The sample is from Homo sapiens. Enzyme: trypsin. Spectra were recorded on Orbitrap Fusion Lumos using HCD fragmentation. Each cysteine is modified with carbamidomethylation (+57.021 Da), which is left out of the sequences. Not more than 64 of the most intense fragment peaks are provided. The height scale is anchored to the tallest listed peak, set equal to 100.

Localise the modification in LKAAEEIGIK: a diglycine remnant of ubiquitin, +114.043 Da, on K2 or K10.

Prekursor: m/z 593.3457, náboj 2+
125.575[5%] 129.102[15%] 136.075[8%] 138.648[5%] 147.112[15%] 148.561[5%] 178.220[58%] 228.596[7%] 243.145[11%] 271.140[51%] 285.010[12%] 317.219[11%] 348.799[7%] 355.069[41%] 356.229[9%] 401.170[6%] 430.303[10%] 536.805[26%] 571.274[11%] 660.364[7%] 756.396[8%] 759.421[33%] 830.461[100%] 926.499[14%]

y1+ at 147.112, y7+ at 759.421 and y8+ at 830.461 can be matched with the modification on K2, but not with it on K10. The site is K2, that is, LK[GG]AAEEIGIK.

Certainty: very high
Fragment assignments:
- y1-H2O+, 129.102
- y1+, 147.112
- y3+, 317.219
- b2+, 356.229
- internal AAEE, 401.170
- y4+, 430.303
- y9++, 536.805
- b6+, 756.396
- y7+, 759.421
- y8+, 830.461
- b8+, 926.499